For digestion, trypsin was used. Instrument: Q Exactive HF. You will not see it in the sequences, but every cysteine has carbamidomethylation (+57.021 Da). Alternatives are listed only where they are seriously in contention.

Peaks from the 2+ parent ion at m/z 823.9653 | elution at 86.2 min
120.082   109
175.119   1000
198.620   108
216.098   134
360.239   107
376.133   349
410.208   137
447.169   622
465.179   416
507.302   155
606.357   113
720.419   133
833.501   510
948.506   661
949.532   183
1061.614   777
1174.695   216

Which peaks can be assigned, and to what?
175.119  y1 +R
360.239  y3 +GK
507.302  y4 +F
720.419  y6 +NV
833.501  y7 +I
1061.614  y9 +LD
1174.695  y10 +L
216.098  internal TN
120.082  imm F

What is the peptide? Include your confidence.
LGTNSLLDINVFGKR
Probability: 99%
Also possible: nothing close

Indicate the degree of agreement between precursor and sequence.
The computed m/z is 823.9649; the error is therefore +0.5 ppm.

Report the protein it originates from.
Succinate dehydrogenase flavoprotein subunit (NS220_07595, A0A147EXT3, Microbacterium testaceum), residues 410 to 424 (shared; other genes: 4).

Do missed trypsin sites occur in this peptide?
Yes: after K14 (1 in all).